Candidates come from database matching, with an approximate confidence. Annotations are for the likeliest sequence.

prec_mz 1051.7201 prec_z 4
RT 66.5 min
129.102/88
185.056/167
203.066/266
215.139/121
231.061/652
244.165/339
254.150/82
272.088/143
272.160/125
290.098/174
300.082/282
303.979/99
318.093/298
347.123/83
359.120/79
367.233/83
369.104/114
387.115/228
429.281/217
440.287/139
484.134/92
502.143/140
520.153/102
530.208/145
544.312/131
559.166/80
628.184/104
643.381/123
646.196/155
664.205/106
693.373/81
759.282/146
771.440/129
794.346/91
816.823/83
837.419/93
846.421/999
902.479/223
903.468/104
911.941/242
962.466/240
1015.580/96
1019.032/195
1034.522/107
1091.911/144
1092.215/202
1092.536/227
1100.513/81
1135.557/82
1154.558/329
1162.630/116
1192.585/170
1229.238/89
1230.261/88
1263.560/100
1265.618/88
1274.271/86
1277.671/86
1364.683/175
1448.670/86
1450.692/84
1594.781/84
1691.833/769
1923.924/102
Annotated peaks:
| m/z | ion |
|---|---|
| 244.165 | y2 |
| 429.281 | y4 |
| 544.312 | y5 |
| 643.381 | y6 |
| 771.440 | y7 |
| 902.479 | y8 |
| 1162.630 | y10 |
| 1277.671 | y11 |
| 1364.683 | y12 |
| 1594.781 | y14 |
| 1691.833 | y15 |
| 846.421 | y15 2+ |
| 911.941 | y16 2+ |
| 1923.924 | y17 |
| 962.466 | y17 2+ |
| 231.061 | b2 |
| 318.093 | b3 |
| 520.153 | b5 |
| 664.205 | b7 |
| 129.102 | y1-H2O |
| 837.419 | y15-H2O 2+ |
| 300.082 | b3-H2O |
| 387.115 | b4-H2O |
| 502.143 | b5-H2O |
| 559.166 | b6-H2O |
| 646.196 | b7-H2O |
| 759.282 | b8-H2O |
| 203.066 | a2 |
| 290.098 | a3 |
| 215.139 | internal-TI |
| 347.123 | internal-SSDG |
| 530.208 | internal-PTESD |
Rank 1: DDSSDGSLEDDDYHATTETIITMPTESDFLMQVDGKPK
Conf.: 90%
Precursor error: +4.9 ppm; Matched intensity: 65%; Source protein: Growth/differentiation factor 8 (MSTN, O14793); Taxon: Homo sapiens

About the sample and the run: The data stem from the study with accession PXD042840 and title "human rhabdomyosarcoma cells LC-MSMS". The sample is from Homo sapiens. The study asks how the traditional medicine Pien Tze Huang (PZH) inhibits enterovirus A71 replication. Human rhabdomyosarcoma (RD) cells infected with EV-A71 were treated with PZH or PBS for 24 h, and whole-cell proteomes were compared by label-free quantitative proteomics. Conditions of this sample: run type: blank. Digestion protease: trypsin. For these measurements the instrument was Q Exactive HF and fragmentation was done by HCD.